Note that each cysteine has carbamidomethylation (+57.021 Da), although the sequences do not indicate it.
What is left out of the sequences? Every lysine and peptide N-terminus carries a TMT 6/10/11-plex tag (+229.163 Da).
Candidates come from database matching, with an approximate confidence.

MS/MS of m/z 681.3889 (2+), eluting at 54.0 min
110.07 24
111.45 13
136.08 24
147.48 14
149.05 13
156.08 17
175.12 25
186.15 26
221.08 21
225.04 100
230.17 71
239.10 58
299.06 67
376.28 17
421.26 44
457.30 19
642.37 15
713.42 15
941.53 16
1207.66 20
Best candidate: NLGQAIDFVR 99%
Mods: only the fixed ones
Error: -2.5 ppm
Backbone bonds with an ion: 5 of 9
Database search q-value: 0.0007
Species: Danio rerio
Neutral mass: 1360.763 Da
Identified fragments: y1 (175.12), whole tag (230.17), y3 (421.26), b2 (457.30), b4 (642.37), b5 (713.42), b7 (941.53)

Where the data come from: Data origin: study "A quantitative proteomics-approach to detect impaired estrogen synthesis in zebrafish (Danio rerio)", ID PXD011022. The sample analysed here came from Danio rerio. Experimental condition: material: liver; time: 21 days exposure. The peptides come from proteins digested with trypsin. Instrument of acquisition: Q Exactive.